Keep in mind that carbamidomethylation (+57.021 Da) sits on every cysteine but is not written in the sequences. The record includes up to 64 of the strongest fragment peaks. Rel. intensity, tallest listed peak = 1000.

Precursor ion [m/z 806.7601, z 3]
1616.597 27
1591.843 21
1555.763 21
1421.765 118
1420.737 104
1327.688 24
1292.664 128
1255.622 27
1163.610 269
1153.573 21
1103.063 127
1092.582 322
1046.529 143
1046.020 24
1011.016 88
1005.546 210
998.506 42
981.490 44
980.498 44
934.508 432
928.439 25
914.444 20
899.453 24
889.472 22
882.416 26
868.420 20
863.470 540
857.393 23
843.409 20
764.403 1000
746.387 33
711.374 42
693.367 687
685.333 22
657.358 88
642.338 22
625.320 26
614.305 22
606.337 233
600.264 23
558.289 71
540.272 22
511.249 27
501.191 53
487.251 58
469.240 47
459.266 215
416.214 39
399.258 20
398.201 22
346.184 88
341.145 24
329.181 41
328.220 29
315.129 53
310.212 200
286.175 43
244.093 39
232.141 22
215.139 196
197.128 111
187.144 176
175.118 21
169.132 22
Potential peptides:
- LTIANEADAVKEASAAVASFINGR, 0.99
Mods: none; Elemental formula: C104H172N30O36; Error: +1.4 ppm; Explained intensity: 81%; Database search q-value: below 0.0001; Taxon: Sordaria macrospora; Order not shown by the fragments: L1-T2, N5-E6, A7-A9
Peak labels: y(1) at 175.12, a(2) at 187.14, b(2)-H2O at 197.13, b(2) at 215.14, y(2) at 232.14, internal NE at 244.09, internal TIA at 286.18, b(3)-H2O at 310.21, internal ANE at 315.13, b(3) at 328.22, internal KEA at 329.18, y(3) at 346.18, b(4) at 399.26, internal KEAS at 416.21, y(4) at 459.27, y(5) at 606.34, b(6)-NH3 at 625.32, b(6) at 642.34, y(6) at 693.37, y(7)-H2O at 746.39, y(7) at 764.40, y(8) at 863.47, b(9)-NH3 at 882.42, b(9) at 899.45, y(9) at 934.51, b(20)(2+) at 980.50, b(10)-NH3 at 981.49, b(10) at 998.51, y(10) at 1005.55, y(21)(2+) at 1046.02, y(11) at 1092.58, y(12) at 1163.61, y(13) at 1292.66, y(14) at 1420.74

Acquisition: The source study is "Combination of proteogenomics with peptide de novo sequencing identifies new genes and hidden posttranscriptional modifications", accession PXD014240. The analysed material came from Sordaria macrospora. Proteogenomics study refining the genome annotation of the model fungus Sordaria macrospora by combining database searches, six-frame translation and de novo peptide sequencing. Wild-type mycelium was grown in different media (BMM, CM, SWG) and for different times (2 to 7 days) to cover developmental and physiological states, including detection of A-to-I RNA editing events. The sample: strain: R19027 (wild type); genotype: wild type; genome: PRJNA391581; material: mycelium; time: 7 days; medium: BMM liquid medium; method: trypsin digestion, pH 8. Peptides were produced with trypsin as the protease.